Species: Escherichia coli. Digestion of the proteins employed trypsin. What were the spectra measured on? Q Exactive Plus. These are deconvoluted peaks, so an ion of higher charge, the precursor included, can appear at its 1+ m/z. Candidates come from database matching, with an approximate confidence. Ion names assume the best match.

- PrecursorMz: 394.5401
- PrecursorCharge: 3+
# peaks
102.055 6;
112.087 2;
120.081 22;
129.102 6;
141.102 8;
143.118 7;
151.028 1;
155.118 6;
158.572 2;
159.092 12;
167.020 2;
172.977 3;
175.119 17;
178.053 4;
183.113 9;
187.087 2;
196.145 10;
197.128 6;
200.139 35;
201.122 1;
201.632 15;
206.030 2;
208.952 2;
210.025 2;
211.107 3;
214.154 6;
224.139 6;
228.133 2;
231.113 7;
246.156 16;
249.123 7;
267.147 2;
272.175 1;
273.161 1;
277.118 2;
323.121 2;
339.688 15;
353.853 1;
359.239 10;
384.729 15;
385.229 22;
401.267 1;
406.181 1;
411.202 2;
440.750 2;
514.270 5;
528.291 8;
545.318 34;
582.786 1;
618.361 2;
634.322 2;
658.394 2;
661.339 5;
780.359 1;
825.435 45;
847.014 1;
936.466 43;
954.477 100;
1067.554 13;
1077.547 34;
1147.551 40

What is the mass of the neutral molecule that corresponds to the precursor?
The neutral mass is 1180.598 Da, from (m/z − 1.00728) × 3.

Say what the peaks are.
y1+ 175.119
y3++ 201.632
y5++ 339.688
y6+ 825.435
y7+ 954.477
y8+ 1067.554
b2+ 228.133
b6+ 780.359
y3-NH3+ 385.229
y4-NH3+ 514.270
y5-NH3+ 661.339
y7-H2O+ 936.466
b2-NH3+ 211.107
a2+ 200.139
EF-CO internal 249.123
EF internal 277.118
immonium E 102.055
immonium R-NH3 112.087
immonium F 120.081

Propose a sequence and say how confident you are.
NIEFFEARR
Certainty: 99%